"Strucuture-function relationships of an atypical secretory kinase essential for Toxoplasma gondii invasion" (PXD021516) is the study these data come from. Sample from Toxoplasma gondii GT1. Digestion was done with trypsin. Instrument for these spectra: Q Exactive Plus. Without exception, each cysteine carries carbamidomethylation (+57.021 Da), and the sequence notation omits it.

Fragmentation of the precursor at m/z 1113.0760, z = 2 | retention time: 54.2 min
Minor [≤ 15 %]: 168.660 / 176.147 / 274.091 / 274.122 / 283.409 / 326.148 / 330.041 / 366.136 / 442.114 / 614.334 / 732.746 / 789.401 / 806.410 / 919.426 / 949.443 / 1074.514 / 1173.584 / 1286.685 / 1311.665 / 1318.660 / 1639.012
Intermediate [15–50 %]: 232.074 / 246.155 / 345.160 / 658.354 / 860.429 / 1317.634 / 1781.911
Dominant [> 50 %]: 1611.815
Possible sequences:
- ACLVGLPNNLVVDAMPTVDAR, 99%
PTMs: only the fixed ones | Chemical formula: C95H161N27O30S2 | Mass error: +1.4 ppm | Protein's organism: Toxoplasma gondii | Neutral mass: 2224.137 Da
Marked peaks:
| m/z | ion |
|---|---|
| 246.155 | y2 |
| 658.354 | y6 |
| 789.401 | y7 |
| 860.429 | y8 |
| 1074.514 | y10 |
| 1173.584 | y11 |
| 1286.685 | y12 |
| 1611.815 | y15 |
| 806.410 | y15++ |
| 1781.911 | y17 |
| 232.074 | b2 |
| 345.160 | b3 |
| 614.334 | b6 |
| 274.122 | internal CL |
| 326.148 | internal PNN |